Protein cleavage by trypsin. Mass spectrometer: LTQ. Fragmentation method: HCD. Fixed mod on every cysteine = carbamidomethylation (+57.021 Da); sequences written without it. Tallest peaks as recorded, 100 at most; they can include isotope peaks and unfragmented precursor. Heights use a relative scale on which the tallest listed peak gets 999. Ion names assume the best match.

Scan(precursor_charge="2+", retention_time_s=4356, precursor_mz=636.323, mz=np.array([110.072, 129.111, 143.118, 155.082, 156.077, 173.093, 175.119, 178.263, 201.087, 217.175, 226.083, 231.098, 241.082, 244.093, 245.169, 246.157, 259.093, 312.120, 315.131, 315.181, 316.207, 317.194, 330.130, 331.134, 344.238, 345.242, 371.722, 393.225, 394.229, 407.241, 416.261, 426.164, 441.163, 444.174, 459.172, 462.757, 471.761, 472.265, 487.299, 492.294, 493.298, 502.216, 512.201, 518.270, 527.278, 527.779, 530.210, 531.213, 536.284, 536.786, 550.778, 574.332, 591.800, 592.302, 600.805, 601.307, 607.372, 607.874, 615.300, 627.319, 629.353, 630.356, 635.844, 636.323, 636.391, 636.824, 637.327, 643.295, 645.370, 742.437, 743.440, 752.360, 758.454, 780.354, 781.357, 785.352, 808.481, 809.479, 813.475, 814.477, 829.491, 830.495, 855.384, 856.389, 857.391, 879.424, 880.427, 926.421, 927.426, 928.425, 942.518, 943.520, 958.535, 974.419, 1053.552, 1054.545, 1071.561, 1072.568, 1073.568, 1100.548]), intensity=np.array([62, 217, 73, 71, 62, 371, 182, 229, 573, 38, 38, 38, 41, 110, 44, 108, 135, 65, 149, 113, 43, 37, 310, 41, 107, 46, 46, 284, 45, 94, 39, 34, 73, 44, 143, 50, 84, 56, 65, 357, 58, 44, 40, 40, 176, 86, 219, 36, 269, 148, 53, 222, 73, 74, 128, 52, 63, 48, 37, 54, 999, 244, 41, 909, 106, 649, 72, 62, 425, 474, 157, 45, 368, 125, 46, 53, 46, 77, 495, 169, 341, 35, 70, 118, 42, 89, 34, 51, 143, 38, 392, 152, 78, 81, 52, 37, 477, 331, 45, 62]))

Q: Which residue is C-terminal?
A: R (arginine).

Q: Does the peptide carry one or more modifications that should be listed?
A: Negative.

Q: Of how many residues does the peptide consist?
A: A total of 11 residues.

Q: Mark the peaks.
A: 175.119 = y1 | 246.157 = y2 | 393.225 = y3 | 492.294 = y4 | 629.353 = y5 | 315.181 = y5++ | 742.437 = y6 | 371.722 = y6++ | 813.475 = y7 | 407.241 = y7++ | 942.518 = y8 | 471.761 = y8++ | 1071.561 = y9 | 536.284 = y9++ | 600.805 = y10++ | 201.087 = b2 | 330.130 = b3 | 459.172 = b4 | 530.210 = b5 | 643.295 = b6 | 780.354 = b7 | 879.424 = b8 | 462.757 = y8-H2O++ | 1053.552 = y9-H2O | 527.278 = y9-H2O++ | 591.800 = y10-H2O++ | 312.120 = b3-H2O | 441.163 = b4-H2O | 512.201 = b5-H2O | 173.093 = a2 | 502.216 = a5 | 615.300 = a6 | 752.360 = a7 | 627.319 = precursor-H2O++ | 636.323 = precursor++ | 231.098 = internal EE-CO | 241.082 = internal EE-H2O | 259.093 = internal EE | 110.072 = Imm-H | 331.134 = b3 M+1 | 394.229 = y3 M+1 | 472.265 = y8++ M+1 | 493.298 = y4 M+1 | 527.779 = y9-H2O++ M+1 | 531.213 = b5 M+1 | 536.786 = y9++ M+1 | 592.302 = y10-H2O++ M+1 | 601.307 = y10++ M+1 | 630.356 = y5 M+1 | 636.824 = precursor++ M+1 | 637.327 = precursor++ M+2 | 743.440 = y6 M+1 | 781.357 = b7 M+1 | 814.477 = y7 M+1 | 880.427 = b8 M+1 | 943.520 = y8 M+1 | 1072.568 = y9 M+1 | 1073.568 = y9 M+2

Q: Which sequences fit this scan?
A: AEEEAIHVFAR
Posterior probability: 0.99

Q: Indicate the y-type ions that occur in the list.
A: y1, y2, y3, y4, y5, y6, y7, y8, y9 and y10.

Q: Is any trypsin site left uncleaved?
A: No missed sites.

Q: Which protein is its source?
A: Small ribosomal subunit protein bS1 (RHE_CH00891, Q2KBT4), residues 300 to 310.